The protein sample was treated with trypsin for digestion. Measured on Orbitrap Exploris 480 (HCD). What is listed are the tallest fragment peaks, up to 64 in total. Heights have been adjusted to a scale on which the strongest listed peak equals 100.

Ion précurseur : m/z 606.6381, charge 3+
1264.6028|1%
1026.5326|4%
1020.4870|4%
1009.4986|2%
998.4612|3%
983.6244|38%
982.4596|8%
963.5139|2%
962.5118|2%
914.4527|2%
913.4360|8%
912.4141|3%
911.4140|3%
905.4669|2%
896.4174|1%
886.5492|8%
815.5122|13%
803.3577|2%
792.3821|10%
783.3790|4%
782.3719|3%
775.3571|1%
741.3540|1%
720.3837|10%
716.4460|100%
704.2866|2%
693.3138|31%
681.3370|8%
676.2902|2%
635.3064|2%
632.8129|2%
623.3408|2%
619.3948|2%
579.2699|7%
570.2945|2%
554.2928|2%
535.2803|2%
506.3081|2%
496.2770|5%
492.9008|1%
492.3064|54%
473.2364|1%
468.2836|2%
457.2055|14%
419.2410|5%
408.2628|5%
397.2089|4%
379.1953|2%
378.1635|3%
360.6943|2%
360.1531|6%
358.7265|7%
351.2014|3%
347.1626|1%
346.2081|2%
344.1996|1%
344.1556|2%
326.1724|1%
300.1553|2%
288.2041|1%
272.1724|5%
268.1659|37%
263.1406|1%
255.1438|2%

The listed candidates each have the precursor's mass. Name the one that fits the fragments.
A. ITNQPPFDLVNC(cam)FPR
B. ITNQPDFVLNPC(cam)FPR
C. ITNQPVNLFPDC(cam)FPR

Result: A, ITNQPPFDLVNC(cam)FPR. Totals of matched b and y ions: 14 for A, 7 for B and 7 for C.

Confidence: confident, 99%
Ions assigned:
  255.1438 y2-NH3
  272.1724 y2
  344.1556 TNQ internal
  347.1626 y5^2+
  360.1531 PFD internal
  419.2410 y3
  457.2055 PPFD internal
  473.2364 PFDL internal
  554.2928 b5
  570.2945 PPFDL internal
  579.2699 y4
  632.8129 y10^2+
  676.2902 y5-NH3
  681.3370 y11^2+
  693.3138 y5
  775.3571 y6-NH3
  792.3821 y6
  896.4174 b8-NH3
  905.4669 y7
  913.4360 b8
  1009.4986 b9-NH3
  1020.4870 y8
  1026.5326 b9
  1264.6028 y10
Further peaks fit a co-eluting peptide: VEPAVPLFAIR/2 at m/z 606.36, with y2 288.2041, b3 326.1724, b4 397.2089, b5 496.2770, y4 506.3081, y5 619.3948, y6 716.4460, y7 815.5122, y8 886.5492